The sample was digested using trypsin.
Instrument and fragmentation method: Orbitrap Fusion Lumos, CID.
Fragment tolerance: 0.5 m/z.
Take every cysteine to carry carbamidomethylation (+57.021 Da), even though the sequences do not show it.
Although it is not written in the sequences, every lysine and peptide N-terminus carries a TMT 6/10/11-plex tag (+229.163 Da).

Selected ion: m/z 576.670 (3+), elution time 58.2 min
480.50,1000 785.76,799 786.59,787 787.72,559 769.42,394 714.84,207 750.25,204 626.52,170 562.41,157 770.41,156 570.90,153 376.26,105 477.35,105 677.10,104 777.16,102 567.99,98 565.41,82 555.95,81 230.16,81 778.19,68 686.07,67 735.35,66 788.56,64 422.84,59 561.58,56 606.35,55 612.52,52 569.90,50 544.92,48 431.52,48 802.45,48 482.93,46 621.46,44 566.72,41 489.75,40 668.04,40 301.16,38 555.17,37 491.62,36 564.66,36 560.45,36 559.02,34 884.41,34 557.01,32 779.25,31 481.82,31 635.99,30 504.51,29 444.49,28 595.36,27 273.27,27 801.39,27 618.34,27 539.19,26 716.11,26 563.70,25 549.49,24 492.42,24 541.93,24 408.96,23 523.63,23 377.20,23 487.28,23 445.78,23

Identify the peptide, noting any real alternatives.
AWKDYETK (prob. 99%)

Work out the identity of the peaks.
480.50 b4 2+, 769.42 y4, 714.84 y7 2+, 626.52 b6 2+, 770.41 y4 isotope, 570.90 parent-H2O 3+, 376.26 y1, 477.35 y2, 677.10 b7 2+, 606.35 y3, 621.46 y6 2+, 301.16 b1, 884.41 y5, 273.27 a1, 377.20 y1 isotope, 487.28 b2

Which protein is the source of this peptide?
Arf-GAP with SH3 domain, ANK repeat and PH domain-containing protein 1 (ASAP1, Q9ULH1), residues 169 to 176; it is shared, with other genes numbering 1.

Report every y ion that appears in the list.
y1, y2, y3, y4, y5, y6 and y7.